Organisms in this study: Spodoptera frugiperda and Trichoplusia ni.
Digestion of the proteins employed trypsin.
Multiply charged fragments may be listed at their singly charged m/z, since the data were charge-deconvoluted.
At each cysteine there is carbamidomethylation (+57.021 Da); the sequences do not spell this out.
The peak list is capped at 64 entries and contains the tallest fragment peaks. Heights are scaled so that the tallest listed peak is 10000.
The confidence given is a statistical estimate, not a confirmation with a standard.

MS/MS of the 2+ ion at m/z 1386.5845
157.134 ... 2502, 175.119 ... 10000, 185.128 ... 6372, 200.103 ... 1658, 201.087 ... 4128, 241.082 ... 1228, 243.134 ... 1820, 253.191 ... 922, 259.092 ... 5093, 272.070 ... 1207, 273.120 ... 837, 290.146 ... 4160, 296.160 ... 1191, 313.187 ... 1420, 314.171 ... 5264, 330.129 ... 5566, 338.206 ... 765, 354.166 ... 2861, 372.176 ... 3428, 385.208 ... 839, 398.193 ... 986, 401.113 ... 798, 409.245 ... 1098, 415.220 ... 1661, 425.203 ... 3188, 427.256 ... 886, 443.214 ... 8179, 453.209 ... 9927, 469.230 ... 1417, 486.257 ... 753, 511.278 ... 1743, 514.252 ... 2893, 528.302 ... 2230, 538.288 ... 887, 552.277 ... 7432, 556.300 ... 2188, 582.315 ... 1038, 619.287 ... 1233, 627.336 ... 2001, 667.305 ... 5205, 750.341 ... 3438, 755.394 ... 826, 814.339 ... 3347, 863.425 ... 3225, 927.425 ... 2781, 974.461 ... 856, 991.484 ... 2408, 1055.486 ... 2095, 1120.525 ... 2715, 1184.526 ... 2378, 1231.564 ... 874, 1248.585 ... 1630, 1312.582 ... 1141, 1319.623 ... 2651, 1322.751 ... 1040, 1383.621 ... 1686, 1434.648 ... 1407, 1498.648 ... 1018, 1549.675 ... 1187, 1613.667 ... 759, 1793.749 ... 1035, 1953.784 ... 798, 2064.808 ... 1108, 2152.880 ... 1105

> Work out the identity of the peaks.
175.119 y1 +R, 290.146 y2 +D, 453.209 y3 +Y, 552.277 y4 +V, 667.305 y5 +D, 814.339 y6 +M(ox), 927.425 y7 +L, 1055.486 y8 +Q, 1184.526 y9 +E, 1312.582 y10 +Q, 1383.621 y11 +A, 1498.648 y12 +D, 1613.667 y13 +D, 185.128 b2 +LA, 314.171 b3 +E, 443.214 b4 +E, 556.300 b5 +L, 627.336 b6 +A, 755.394 b7 +Q, 273.120 y2-NH3, 750.341 y6-CH4SO, 863.425 y7-CH4SO, 991.484 y8-CH4SO, 1120.525 y9-CH4SO, 1248.585 y10-CH4SO, 1319.623 y11-CH4SO, 1434.648 y12-CH4SO, 1549.675 y13-CH4SO, 1793.749 y15-CH4SO, 1953.784 y16-CH4SO, 2152.880 y18-CH4SO, 296.160 b3-H2O, 425.203 b4-H2O, 538.288 b5-H2O, 157.134 a2, 415.220 a4, 528.302 a5, 200.103 internal AQ, 201.087 internal AE, 241.082 internal EE-H2O, 243.134 internal EL, 259.092 internal EE, 313.187 internal LAQ, 330.129 internal AEE, 354.166 internal EEL-H2O, 372.176 internal EEL

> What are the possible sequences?
LAEELAQCEDDDAQEQLM(ox)DVYDR (confidence 0.99)

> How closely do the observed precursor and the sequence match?
Error +0.2 ppm vs. calculated m/z 1386.5842.

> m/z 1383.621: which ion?
Assignment for m/z 1383.621: y11, i.e. the last 11 residues (AQEQLMDVYDR), charge 1+.

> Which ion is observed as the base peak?
m/z 175.119 corresponds to y1, i.e. the last residue (R), charge 1+.

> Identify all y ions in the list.
y1, y2, y3, y4, y5, y6, y7, y8, y9, y10, y11, y12 and y13.